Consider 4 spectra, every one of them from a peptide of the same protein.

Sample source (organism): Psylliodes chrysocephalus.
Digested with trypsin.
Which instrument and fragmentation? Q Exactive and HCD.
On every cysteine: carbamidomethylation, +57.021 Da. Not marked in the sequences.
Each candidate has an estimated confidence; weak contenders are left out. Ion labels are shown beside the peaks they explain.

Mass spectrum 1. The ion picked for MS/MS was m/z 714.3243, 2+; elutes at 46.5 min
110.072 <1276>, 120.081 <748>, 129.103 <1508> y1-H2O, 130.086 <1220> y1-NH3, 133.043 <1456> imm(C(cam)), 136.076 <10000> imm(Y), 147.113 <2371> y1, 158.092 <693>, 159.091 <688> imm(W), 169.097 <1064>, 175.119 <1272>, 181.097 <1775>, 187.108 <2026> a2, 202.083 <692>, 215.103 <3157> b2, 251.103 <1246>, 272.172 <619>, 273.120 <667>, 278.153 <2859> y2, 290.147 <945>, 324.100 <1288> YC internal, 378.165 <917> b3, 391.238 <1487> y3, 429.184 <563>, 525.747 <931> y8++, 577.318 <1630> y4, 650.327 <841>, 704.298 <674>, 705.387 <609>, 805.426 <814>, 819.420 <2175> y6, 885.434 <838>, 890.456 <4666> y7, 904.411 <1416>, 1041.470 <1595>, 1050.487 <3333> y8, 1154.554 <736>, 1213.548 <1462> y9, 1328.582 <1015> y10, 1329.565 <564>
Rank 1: VDYCANQWLMK
Reliability: 99%
Probable co-eluting peptide: VSNACGTIALIHSIANNDDR, charge 3, m/z 714.36; its peaks: 175.119 [y1], 290.147 [y2], 704.298 [y6], 904.411 [y8], 1041.470 [y9], 1154.554 [y10]

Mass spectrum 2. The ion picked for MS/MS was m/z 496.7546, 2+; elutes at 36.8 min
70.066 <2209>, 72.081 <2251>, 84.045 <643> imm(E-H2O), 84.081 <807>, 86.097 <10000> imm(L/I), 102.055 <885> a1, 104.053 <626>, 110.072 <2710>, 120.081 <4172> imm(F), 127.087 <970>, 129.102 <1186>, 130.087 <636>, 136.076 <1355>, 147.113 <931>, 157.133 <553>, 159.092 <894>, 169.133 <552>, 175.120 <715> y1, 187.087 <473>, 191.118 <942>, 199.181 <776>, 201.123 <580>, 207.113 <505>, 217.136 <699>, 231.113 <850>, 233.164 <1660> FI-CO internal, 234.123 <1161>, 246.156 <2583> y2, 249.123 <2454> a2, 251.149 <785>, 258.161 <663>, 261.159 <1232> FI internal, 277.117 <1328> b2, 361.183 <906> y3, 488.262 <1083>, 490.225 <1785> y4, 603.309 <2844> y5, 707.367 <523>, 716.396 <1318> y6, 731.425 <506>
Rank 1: EFILEDAR
Reliability: 99%

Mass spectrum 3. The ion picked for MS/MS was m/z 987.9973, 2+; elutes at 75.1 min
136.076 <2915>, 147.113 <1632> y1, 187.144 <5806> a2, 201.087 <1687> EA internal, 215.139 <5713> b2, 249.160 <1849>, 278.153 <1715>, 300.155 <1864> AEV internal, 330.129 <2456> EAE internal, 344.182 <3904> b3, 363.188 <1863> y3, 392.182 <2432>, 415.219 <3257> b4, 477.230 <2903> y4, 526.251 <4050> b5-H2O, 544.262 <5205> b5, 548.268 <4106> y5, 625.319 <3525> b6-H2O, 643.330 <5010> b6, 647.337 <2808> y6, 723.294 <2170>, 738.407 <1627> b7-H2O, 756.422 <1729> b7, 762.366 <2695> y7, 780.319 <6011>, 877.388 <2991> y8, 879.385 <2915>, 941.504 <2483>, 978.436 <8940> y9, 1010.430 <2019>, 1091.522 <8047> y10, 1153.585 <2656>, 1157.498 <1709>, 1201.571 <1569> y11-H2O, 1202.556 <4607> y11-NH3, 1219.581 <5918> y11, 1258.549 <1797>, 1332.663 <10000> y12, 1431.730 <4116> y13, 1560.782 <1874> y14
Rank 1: TLEAEVLQLTDDVANSEK
Reliability: 99%

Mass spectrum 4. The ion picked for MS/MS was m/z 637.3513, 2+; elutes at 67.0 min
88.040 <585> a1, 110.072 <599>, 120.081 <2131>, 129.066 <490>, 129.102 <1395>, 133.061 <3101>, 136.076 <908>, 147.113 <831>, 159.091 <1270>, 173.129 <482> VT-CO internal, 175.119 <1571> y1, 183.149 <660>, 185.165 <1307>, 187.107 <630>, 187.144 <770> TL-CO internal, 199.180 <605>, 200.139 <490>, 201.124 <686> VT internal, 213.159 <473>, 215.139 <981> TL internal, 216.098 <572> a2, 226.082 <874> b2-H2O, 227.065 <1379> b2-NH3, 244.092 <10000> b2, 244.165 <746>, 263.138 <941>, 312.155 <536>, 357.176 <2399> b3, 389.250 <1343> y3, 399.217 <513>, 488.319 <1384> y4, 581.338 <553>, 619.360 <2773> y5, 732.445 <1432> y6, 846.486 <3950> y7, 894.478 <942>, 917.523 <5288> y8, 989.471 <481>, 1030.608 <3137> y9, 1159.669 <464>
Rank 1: DQLANLMVTLR
Reliability: 99%

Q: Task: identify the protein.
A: Myosin heavy chain, non-muscle (PSYICH_LOCUS2261, A0A9P0CKH4).